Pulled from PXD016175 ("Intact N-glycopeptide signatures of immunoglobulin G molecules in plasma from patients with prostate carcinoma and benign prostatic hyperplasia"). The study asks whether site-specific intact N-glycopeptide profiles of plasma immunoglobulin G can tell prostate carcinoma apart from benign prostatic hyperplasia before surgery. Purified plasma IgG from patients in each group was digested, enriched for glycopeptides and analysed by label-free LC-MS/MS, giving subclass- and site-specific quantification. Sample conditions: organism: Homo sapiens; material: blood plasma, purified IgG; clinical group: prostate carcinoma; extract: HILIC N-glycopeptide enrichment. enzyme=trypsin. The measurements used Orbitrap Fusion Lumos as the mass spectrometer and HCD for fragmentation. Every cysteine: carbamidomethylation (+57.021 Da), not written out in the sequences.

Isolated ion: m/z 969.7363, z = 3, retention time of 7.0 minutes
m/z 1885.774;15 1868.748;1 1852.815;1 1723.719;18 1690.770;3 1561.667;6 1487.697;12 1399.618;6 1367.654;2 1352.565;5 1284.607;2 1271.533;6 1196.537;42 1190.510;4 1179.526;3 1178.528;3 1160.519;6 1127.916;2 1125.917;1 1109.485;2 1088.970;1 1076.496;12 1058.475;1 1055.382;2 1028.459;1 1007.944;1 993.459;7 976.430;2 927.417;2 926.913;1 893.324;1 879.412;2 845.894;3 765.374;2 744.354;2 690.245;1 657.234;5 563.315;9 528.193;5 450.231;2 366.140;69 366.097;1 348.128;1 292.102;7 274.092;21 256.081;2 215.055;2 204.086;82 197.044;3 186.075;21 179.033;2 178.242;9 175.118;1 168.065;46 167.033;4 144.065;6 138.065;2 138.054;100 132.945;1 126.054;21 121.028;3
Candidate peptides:
1. YKNNSDISSTR with an N-glycan of about 1623 Da, composition not settled - 90%
Neutral mass: 2906.187 Da
Marked peaks:
175.118  y1
450.231  y4
563.315  y5
765.374  y7
879.412  y8
993.459  y9
976.430  y9-17
138.054  HexNAc fragment oxonium
144.065  HexNAc fragment oxonium
168.065  HexNAc-2H2O oxonium
186.075  HexNAc-H2O oxonium
204.086  HexNAc oxonium
366.140  HexHexNAc oxonium
528.193  Hex2HexNAc oxonium
744.354  Y1(2+)
845.894  Y2(2+)
926.913  Y3(2+)
1007.944  Y4(2+)
1088.970  Y5(2+)
1284.607  Y0
1487.697  Y1
1690.770  Y2
1852.815  Y3
927.417  Y3(2+)+i